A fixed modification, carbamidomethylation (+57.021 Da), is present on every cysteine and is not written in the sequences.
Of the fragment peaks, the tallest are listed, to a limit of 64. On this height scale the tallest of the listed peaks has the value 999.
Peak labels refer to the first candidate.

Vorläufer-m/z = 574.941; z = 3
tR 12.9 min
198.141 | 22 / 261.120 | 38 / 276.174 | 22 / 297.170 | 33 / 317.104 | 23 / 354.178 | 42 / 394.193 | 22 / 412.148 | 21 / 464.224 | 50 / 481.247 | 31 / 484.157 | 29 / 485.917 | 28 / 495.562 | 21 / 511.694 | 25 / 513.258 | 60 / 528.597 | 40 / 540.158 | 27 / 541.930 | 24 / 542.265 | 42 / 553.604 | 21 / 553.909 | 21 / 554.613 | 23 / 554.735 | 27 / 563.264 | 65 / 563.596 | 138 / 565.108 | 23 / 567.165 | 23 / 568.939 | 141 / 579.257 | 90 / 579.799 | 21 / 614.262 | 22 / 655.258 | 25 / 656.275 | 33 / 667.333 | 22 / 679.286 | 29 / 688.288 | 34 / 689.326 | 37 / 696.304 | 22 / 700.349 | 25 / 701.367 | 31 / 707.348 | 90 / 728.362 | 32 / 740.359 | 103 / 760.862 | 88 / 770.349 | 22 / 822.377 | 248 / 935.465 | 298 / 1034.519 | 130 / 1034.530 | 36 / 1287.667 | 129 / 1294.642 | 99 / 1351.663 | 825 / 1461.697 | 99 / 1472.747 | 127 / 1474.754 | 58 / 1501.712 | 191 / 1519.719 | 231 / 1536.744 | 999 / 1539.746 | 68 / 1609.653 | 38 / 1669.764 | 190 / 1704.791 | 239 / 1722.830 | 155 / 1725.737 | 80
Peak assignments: 464.224 -> y4; 579.257 -> y5; 707.348 -> y6; 354.178 -> y6^2; 822.377 -> y7; 935.465 -> y8; 1034.530 -> y9; 1294.642 -> y11; 1351.663 -> y12; 740.359 -> y13^2; 1536.744 -> y14; 1287.667 -> y12-CH4SO; 667.333 -> y12-H2O^2; 1461.697 -> y13-H2O; 1472.747 -> y14-CH4SO; 1519.719 -> y14-NH3; 412.148 -> b5-NH3; 770.349 -> b8-H2O; 568.939 -> parent-H2O^3
Sequence: GEGQGM[+15.9949]LVLDKDMSAR, probability 0.99
Modified residues: oxidation on M6 | Chemical formula: C69H119N21O26S2 | Theoretical neutral mass: 1721.8077 Da | Matched intensity: 61% | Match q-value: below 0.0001 | Source protein: Ferritin (Amuc_1703, B2UM77) | Position in protein: 141-156 | Organism: Akkermansia muciniphila | Measured neutral mass: 1721.801 Da | Stretches of unproven order: G1-E2, M6-L7, M13-R16

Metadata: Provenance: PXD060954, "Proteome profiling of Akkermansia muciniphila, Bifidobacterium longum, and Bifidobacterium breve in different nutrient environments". The origin of the sample is Akkermansia muciniphila ATCC BAA-835. Recorded for this sample: strain: ATCC BAA-835; treatment: monoculture; medium: BHI base medium; material: cell pellet; time: 24 h. Proteins were subjected to digestion with trypsin. The instrument in this experiment was timsTOF Pro.